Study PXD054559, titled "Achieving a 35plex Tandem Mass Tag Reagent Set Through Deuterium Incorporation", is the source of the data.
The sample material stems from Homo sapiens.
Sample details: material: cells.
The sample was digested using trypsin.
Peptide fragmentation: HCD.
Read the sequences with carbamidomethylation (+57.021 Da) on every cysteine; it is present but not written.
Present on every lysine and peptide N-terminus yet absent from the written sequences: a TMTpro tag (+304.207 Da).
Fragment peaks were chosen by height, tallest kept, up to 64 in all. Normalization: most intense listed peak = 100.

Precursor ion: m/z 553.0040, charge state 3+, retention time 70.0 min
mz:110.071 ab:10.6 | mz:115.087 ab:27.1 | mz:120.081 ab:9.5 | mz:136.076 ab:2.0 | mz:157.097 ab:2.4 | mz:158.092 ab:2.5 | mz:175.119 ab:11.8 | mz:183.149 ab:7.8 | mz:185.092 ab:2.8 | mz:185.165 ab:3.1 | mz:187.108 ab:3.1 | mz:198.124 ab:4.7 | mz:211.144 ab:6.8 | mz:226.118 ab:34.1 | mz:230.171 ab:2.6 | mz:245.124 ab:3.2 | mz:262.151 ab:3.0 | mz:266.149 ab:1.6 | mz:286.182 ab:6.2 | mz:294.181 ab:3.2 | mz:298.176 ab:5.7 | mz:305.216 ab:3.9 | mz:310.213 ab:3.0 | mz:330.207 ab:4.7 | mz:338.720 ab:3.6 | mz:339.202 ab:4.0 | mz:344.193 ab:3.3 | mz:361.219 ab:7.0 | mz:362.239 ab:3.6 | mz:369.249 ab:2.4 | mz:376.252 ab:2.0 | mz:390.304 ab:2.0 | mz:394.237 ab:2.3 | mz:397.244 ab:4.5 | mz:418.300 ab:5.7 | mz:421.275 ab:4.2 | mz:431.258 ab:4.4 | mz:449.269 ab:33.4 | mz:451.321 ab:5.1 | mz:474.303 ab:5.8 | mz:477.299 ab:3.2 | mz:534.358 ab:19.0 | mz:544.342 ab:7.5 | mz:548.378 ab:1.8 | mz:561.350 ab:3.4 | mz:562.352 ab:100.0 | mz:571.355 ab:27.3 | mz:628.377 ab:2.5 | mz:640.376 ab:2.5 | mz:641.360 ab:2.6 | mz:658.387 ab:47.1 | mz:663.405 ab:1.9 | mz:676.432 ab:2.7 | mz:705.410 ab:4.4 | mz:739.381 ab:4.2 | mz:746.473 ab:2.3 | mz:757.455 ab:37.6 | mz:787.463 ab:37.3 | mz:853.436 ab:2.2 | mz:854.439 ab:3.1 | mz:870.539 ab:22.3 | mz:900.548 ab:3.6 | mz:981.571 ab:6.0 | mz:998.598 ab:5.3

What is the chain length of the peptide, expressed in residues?
Its length is 13 residues.

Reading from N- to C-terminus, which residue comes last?
R = arginine.

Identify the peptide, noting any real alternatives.
GSLPQLVSPIVSR (high)

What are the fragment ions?
  175.119 y_1+
  262.151 y_2+
  361.219 y_3+
  474.303 y_4+
  571.355 y_5+
  286.182 y_5++
  658.387 y_6+
  757.455 y_7+
  870.539 y_8+
  998.598 y_9+
  362.239 b_1+
  449.269 b_2+
  562.352 b_3+
  787.463 b_5+
  900.548 b_6+
  158.092 y_1-NH3+
  245.124 y_2-NH3+
  344.193 y_3-NH3+
  640.376 y_6-H2O+
  641.360 y_6-NH3+
  981.571 y_9-NH3+
  431.258 b_2-H2O+
  544.342 b_3-H2O+
  421.275 a_2+
  534.358 a_3+
  157.097 int SP-CO
  183.149 int LP-CO
  185.092 int SP
  187.108 int VS
  198.124 int PQ-CO
  211.144 int LP
  226.118 int PQ
  298.176 int SLP
  310.213 int PIV
  339.202 int LPQ
  397.244 int LVSP
  305.216 cleaved tag

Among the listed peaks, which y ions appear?
y1, y2, y3, y4, y5, y6, y7, y8 and y9.